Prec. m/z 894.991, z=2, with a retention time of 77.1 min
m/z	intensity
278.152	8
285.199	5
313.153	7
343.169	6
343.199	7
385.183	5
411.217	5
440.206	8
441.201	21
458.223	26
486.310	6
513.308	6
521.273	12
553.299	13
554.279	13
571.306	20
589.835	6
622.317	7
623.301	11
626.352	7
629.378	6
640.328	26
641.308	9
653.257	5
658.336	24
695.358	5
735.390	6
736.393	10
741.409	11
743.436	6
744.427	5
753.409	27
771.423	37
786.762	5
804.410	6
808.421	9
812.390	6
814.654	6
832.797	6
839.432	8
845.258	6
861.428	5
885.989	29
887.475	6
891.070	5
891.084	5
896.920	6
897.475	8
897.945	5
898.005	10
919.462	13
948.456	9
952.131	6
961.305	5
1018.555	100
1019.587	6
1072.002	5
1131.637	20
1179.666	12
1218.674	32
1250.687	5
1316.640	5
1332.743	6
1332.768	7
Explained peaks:
278.152  y2
521.273  y5
808.421  y8
1018.555  y10
1131.637  y11
1218.674  y12
458.223  b4
571.306  b5
658.336  b6
771.423  b7
441.201  b4-NH3
553.299  b5-H2O
554.279  b5-NH3
640.328  b6-H2O
641.308  b6-NH3
753.409  b7-H2O
1250.687  b12-H2O
885.989  parent-H2O++
Likeliest peptide: QTVEISLPLSTVGSVMK
Posterior probability: 0.90
Other candidates: n/a
Mods: none | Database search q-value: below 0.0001 | Taxon: Homo sapiens | Measured neutral mass: 1787.967 Da | Termini: one end was not made by the enzyme | Residues the ladder does not order: Q1-E4, P8-L9, S10-V12, G13-V15, M16-K17

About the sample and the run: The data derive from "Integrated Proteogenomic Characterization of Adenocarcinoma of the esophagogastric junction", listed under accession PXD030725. This one is from Homo sapiens. Experimental condition: material: esophagogastric junction tissue. Digestion protease: trypsin. For these measurements the instrument was autoflex.